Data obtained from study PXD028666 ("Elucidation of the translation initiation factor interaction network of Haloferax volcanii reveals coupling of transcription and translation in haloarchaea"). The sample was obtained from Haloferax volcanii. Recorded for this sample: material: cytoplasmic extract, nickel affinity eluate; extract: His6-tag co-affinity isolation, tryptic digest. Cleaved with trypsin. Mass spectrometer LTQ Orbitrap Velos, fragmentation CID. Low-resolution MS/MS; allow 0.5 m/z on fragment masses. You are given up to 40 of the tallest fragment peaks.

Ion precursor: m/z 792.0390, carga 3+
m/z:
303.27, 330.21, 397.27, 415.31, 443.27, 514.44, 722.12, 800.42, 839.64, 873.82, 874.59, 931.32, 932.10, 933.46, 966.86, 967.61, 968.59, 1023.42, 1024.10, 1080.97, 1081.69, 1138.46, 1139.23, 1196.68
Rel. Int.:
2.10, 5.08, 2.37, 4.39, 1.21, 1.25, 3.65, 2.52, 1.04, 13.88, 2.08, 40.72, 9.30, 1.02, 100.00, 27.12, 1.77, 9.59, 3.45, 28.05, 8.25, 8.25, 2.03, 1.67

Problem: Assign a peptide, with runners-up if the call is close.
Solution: VDDIADFGVFVDLEEYEDKR
Confidence: 99%
Lower-ranked matches: none

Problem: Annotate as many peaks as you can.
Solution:
966.86  y16++
931.32  y15++
1080.97  y18++
873.82  y14++
1023.42  y17++
1081.69  y8
1138.46  y19++
330.21  b3
415.31  a4
722.12  y11++
303.27  y2
1196.68  y9
514.44  b5
443.27  b4

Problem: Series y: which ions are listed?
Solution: y2, y8, y9, y11, y14, y15, y16, y17, y18 and y19.

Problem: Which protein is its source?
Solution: Translation initiation factor 2 subunit alpha (eif2a, A0A558G7Y3), residues 17 to 36.

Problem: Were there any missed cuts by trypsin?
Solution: missed=1; after K19.

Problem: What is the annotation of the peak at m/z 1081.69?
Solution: The peak at m/z 1081.69 is assigned to y8, which represents the last 8 residues (LEEYEDKR), charge 1+.